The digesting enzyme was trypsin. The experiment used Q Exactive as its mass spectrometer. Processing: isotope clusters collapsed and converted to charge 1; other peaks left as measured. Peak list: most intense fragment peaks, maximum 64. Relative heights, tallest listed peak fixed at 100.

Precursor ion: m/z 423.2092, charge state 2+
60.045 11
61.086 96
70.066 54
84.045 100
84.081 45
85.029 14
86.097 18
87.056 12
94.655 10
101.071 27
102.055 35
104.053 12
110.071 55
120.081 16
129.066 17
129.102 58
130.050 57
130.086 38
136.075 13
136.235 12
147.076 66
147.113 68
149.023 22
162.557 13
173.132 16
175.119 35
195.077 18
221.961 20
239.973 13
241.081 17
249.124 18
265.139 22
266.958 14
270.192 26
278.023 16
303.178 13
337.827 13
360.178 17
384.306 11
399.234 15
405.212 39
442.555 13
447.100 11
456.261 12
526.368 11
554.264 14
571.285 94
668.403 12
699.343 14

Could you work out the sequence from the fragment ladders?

In neutral form, the 2+ precursor at m/z 423.2092 has a mass of 844.404 Da.

From a start of one proton (1.007), the b ions read from the N-terminal end:
b2 270.192: +269.185 = possibly L/I + R (order not shown)
b3 399.234: +129.042 = E
b4 456.261: +57.027 = G
b5 571.285: +115.024 = D
b6 699.343: +128.058 = Q
Interval from the last b ion to the full peptide (MH+ less H2O): 128.06 = Q

Partial sequence: <gap 269.185>EGDQQ.

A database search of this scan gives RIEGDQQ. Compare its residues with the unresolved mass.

Gap 269.185 -> RI (269.185)
Total: 844.404 Da calculated, 844.404 Da from the precursor.

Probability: 99%
Peak assignments: imm E-H2O 84.045, imm L/I 86.097, imm Q 101.071, imm E 102.055, y1-H2O 129.066, y1-NH3 130.050, y1 147.076, b2 270.192, b3 399.234, b4 456.261, b5-NH3 554.264, b5 571.285, b6 699.343